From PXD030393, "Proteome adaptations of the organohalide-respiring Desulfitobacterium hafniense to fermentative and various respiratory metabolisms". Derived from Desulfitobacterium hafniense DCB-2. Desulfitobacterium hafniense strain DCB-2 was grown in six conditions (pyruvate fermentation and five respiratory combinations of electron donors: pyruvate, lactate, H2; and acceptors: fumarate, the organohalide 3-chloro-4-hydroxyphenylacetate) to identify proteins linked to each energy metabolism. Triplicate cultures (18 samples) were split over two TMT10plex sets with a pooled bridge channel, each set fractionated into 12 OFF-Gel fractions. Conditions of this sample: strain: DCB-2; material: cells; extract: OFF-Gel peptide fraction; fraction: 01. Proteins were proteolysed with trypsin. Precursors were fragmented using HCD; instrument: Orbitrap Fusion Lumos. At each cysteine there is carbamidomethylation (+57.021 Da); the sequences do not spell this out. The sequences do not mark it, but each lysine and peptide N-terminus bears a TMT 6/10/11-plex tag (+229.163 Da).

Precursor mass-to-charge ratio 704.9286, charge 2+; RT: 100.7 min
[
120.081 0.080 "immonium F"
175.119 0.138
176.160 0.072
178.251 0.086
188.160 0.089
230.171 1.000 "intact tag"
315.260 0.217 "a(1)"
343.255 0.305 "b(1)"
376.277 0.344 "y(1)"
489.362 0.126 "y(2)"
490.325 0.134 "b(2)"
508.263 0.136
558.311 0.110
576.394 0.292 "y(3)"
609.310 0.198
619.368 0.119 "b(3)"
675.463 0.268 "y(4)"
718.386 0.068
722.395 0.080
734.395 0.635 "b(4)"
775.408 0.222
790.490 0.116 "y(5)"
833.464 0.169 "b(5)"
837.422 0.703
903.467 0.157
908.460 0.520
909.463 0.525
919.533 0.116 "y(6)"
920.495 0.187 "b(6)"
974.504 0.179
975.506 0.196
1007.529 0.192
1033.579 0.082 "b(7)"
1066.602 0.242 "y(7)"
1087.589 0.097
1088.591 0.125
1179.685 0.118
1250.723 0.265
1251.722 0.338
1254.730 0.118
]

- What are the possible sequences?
  LFEDVSLK
Conf.: very high, 99%

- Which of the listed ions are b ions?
  b1, b2, b3, b4, b5, b6 and b7.